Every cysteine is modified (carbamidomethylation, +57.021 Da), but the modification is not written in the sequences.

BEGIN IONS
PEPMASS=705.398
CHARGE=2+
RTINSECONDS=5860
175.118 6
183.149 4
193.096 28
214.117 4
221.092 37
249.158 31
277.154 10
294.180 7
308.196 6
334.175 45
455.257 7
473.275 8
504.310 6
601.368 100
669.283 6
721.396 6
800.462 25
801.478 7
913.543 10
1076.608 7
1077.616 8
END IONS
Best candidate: GYIYIAQPPLFK (prob. 0.99)
Formula: C71H104N14O16 | Explained intensity: 79% | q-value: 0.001 | Protein match: DNA gyrase subunit B (gyrB, A0ABN7KSV2) | Location: 545-556
Fragment ions: 294.180 (y2); 504.310 (y4); 601.368 (y5); 800.462 (y7); 913.543 (y8); 1076.608 (y9); 221.092 (b2); 334.175 (b3); 277.154 (y2-17); 193.096 (a2); 308.196 (internal PPL); 1077.616 (y9+i)

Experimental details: This sample is of Nitrospira marina Nb-295 origin. Sample conditions: strain: Nb-295; material: cells. The proteins had been digested by trypsin. Mass spectrometer: Q Exactive.